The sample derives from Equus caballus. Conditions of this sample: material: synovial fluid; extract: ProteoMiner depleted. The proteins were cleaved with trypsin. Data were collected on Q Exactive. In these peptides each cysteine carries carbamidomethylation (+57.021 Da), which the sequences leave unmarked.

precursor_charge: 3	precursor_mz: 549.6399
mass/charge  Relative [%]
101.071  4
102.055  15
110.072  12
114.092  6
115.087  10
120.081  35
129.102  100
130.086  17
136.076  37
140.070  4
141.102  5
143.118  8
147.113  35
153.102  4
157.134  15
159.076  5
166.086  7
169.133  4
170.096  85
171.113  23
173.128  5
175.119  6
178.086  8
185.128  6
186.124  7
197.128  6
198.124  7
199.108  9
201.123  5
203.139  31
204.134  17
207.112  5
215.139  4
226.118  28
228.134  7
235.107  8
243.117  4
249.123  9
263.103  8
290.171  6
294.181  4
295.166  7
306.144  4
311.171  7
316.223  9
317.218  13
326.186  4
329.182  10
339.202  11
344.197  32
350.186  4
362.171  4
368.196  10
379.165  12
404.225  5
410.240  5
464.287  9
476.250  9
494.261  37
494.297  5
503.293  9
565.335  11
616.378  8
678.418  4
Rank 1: IAPQLSTEELTFLGK
Probability: 0.99
Mods: none
Molecular formula: C75H123N17O24
Calculated mass: 1645.8927 Da
Precursor error: +3.1 ppm
Protein's organism: Equus caballus
Labelled peaks:
m/z 129.102: y1-H2O
m/z 147.113: y1
m/z 120.081: immonium F
m/z 130.086: y1-NH3
m/z 204.134: y2
m/z 157.134: a2
m/z 102.055: immonium E
m/z 317.218: y3
m/z 565.335: y5
m/z 464.287: y4
m/z 186.124: y2-H2O
m/z 185.128: b2
m/z 410.240: b4
m/z 678.418: y6
m/z 101.071: immonium Q